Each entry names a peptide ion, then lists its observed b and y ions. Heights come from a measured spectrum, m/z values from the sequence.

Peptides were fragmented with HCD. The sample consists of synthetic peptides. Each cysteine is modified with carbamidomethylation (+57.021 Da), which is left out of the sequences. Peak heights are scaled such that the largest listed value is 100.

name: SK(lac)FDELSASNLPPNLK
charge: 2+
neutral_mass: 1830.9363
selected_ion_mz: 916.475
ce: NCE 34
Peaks
147.113;13 [y1]
260.197;5 [y2]
288.155;32 [b2]
435.224;10 [b3]
471.293;16 [y4]
568.345;100 [y5]
679.293;4 [b5]
681.429;5 [y6]
882.504;8 [y8]
953.541;6 [y9]
1040.573;13 [y10]
1153.658;8 [y11]
1397.727;6 [y13]
1544.796;3 [y14]

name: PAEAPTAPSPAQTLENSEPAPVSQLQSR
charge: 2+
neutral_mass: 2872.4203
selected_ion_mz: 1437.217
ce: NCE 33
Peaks
169.097;20 [b2]
175.119;12 [y1]
262.151;9 [y2]
298.140;36 [b3]
369.177;67 [b4]
390.210;13 [y3]
466.230;10 [b5]
503.294;14 [y4]
567.277;13 [b6]
631.352;6 [y5]
638.314;26 [b7]
718.384;24 [y6]
735.367;2 [b8]
817.453;3 [y7]
822.399;7 [b9]
914.505;55 [y8]
985.543;6 [y9]
990.489;3 [b11]
1026.521;4 [y19^2+]
1082.595;100 [y10]
1118.548;11 [b12]
1118.564;11 [y21^2+]
1154.082;4 [y22^2+]
1211.638;15 [y11]
1219.595;3 [b13]
1253.133;14 [y24^2+]
1288.651;5 [y25^2+]
1298.670;16 [y12]
1332.679;2 [b14]
1412.713;18 [y13]
1541.755;16 [y14]
1654.839;8 [y15]
1755.887;8 [y16]
1883.946;3 [y17]

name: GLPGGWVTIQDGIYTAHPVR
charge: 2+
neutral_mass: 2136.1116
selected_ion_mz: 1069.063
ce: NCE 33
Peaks
175.119;18 [y1]
325.187;3 [b4]
371.240;56 [y3]
382.208;5 [b5]
508.299;23 [y4]
568.288;12 [b6]
579.336;14 [y5]
667.356;8 [b7]
680.384;20 [y6]
685.365;5 [y12^2+]
768.404;5 [b8]
785.423;3 [y14^2+]
843.447;30 [y7]
956.531;5 [y8]
984.010;13 [y18^2+]
1013.553;76 [y9]
1128.580;46 [y10]
1256.638;88 [y11]
1369.722;45 [y12]
1470.770;100 [y13]
1569.838;39 [y14]
1755.918;5 [y15]
1869.961;7 [y17]

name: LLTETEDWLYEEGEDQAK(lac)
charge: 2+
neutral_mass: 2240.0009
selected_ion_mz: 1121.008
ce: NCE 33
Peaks
227.175;46 [b2]
662.299;19 [y5]
719.321;67 [y6]
848.363;37 [y7]
977.406;49 [y8]
1140.469;100 [y9]
1253.553;67 [y10]
1439.633;38 [y11]

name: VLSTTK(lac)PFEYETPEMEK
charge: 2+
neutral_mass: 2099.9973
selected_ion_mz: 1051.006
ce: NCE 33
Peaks
147.113;3 [y1]
213.160;17 [b2]
276.155;4 [y2]
300.192;12 [b3]
401.239;8 [b4]
407.196;13 [y3]
502.287;3 [b5]
536.238;2 [y4]
633.291;80 [y5]
700.308;3 [y11^2+]
702.403;2 [b6]
734.339;25 [y6]
800.366;4 [y12^2+]
863.382;10 [y7]
1026.445;17 [y8]
1155.487;8 [y9]
1302.556;8 [y10]
1399.609;100 [y11]
1599.725;7 [y12]
1700.772;3 [y13]
1888.852;2 [y15]

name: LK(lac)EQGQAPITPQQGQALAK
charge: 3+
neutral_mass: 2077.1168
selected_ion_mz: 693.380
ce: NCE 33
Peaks
147.113;15 [y1]
218.150;13 [y2]
286.158;2 [b4^2+]
294.179;7 [y6^2+]
314.207;21 [b2]
314.669;5 [b5^2+]
331.234;7 [y3]
378.698;12 [b6^2+]
402.271;8 [y4]
414.217;13 [b7^2+]
422.238;2 [y8^2+]
443.250;12 [b3]
462.743;6 [b8^2+]
470.764;49 [y9^2+]
521.288;14 [y10^2+]
530.330;2 [y5]
569.809;1 [b10^2+]
571.309;11 [b4]
587.351;22 [y6]
626.356;4 [y12^2+]
628.330;7 [b5]
661.875;1 [y13^2+]
682.364;1 [b12^2+]
715.410;21 [y7]
756.389;15 [b6]
827.426;43 [b7]
843.468;11 [y8]
924.479;3 [b8]
940.521;100 [y9]
1037.563;4 [b9]
1041.569;32 [y10]
1138.610;2 [b10]
1154.653;5 [y11]
1251.706;13 [y12]
1322.743;1 [y13]

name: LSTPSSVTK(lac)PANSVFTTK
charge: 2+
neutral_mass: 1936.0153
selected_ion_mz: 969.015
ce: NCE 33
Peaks
147.113;4 [y1]
201.123;2 [b2]
248.160;6 [y2]
302.171;6 [b3]
349.208;8 [y3]
496.277;17 [y4]
595.345;5 [y5]
628.330;2 [b12^2+]
672.356;6 [b7]
682.377;4 [y6]
773.404;2 [b8]
796.420;5 [y7]
818.433;6 [y15^2+]
867.457;3 [y8]
912.473;2 [y17^2+]
964.510;100 [y9]
1164.626;18 [y10]
1265.674;31 [y11]
1364.742;8 [y12]
1451.774;6 [y13]
1538.806;6 [y14]
1635.859;5 [y15]

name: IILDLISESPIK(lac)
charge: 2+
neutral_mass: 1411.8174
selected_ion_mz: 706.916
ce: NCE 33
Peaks
227.175;64 [b2]
340.259;5 [b3]
455.286;31 [b4]
568.370;6 [b5]
645.345;11 [y5]
732.377;62 [y6]
845.461;50 [y7]
958.546;28 [y8]
1073.573;52 [y9]
1186.656;100 [y10]
1299.741;9 [y11]